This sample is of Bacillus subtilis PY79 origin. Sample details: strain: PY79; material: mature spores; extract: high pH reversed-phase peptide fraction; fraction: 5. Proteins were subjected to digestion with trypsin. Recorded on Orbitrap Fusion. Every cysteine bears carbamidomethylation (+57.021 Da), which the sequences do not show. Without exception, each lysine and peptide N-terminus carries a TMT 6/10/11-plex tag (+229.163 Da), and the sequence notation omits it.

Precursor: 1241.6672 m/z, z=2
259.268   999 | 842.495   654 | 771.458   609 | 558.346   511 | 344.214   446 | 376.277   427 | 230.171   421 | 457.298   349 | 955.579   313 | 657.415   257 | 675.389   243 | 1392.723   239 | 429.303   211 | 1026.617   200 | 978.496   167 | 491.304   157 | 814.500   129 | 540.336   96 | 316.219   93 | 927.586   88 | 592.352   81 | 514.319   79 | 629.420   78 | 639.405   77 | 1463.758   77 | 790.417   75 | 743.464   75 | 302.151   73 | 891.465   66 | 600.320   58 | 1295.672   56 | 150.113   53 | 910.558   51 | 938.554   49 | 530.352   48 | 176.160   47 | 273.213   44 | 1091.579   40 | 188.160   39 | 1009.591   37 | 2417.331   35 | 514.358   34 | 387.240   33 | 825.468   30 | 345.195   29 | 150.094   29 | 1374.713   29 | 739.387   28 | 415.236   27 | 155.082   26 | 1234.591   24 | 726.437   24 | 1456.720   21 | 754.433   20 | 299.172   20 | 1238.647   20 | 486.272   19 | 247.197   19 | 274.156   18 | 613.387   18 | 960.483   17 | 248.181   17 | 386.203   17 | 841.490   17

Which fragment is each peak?
155.082,internal-PG
230.171,cleaved tag
299.172,internal-NAI
302.151,internal-PGF
316.219,a1+
344.214,b1+
376.277,y1+
386.203,internal-TVNA
415.236,internal-PGFI
429.303,a2+
457.298,b2+
491.304,y2+
530.352,a3+
540.336,b3-H2O+
558.346,b3+
592.352,y3+
629.420,a4+
639.405,b4-H2O+
657.415,b4+
675.389,y4-CH4SO+
739.387,y4+
743.464,a5+
754.433,b5-NH3+
771.458,b5+
790.417,y5-CH4SO+
814.500,a6+
825.468,b6-NH3+
842.495,b6+
891.465,y6-CH4SO+
927.586,a7+
938.554,b7-NH3+
955.579,b7+
978.496,y7-CH4SO+
1009.591,b8-NH3+
1026.617,b8+
1091.579,y8-CH4SO+
1238.647,y9-CH4SO+
1295.672,y10-CH4SO+
1392.723,y11-CH4SO+
1456.720,y11+
1463.758,y12-CH4SO+

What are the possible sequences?
#1 NITVNAIAPGFISTDM(+15.99)TDK: confident

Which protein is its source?
3-oxoacyl-[acyl-carrier-protein] reductase FabG (fabG, P51831), residues 176 to 194.

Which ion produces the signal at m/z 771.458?
You are looking at b5+ at m/z 771.458, which corresponds to the first 5 residues (NITVN), charge 1+.

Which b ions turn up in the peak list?
b1, b2, b3, b4, b5, b6, b7 and b8.

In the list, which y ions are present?
y1, y2, y3, y4 and y11.